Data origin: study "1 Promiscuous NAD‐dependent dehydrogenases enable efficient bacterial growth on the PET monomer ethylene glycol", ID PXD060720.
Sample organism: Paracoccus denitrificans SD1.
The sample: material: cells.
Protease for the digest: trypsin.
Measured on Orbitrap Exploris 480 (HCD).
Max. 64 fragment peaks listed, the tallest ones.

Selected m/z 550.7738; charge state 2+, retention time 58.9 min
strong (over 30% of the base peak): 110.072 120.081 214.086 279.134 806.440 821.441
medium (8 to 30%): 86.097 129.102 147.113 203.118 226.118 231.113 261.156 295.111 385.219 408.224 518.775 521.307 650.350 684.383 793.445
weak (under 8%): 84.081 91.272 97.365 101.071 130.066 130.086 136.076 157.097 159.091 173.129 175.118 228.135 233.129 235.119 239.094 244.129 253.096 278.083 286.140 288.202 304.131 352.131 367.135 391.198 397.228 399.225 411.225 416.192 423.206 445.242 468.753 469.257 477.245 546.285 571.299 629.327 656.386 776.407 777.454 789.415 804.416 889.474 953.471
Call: FM[+15.9949]GVELFNK
Est. probability: 0.99
Alternative assignments: none close
PTMs: oxidation on M2 | Elemental formula: C51H77N11O14S | Monoisotopic mass: 1099.5372 Da | Matched intensity: 41% | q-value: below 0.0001 | Protein's organism: Paracoccus denitrificans | Observed mass: 1099.533 Da
Fragment matches: y1 at 147.113 | y2 at 261.156 | y3 at 408.224 | y4 at 521.307 | y5 at 650.350 | y7 at 806.440 | y8 at 953.471 | y8++ at 477.245 | b2 at 295.111 | b3 at 352.131 | y1-H2O at 129.102 | y1-NH3 at 130.086 | y2-NH3 at 244.129 | y3-NH3 at 391.198 | y7-NH3 at 789.415 | y8-CH4SO at 889.474 | y8-CH4SO++ at 445.242 | b2-CH4SO at 231.113 | b6-CH4SO at 629.327 | precursor-CH4SO++ at 518.775 | GVE internal at 286.140 | M[+15.9949]GV internal at 304.131 | GVEL internal at 399.225 | imm. K-NH3 at 84.081 | imm. L/I at 86.097 | imm. F at 120.081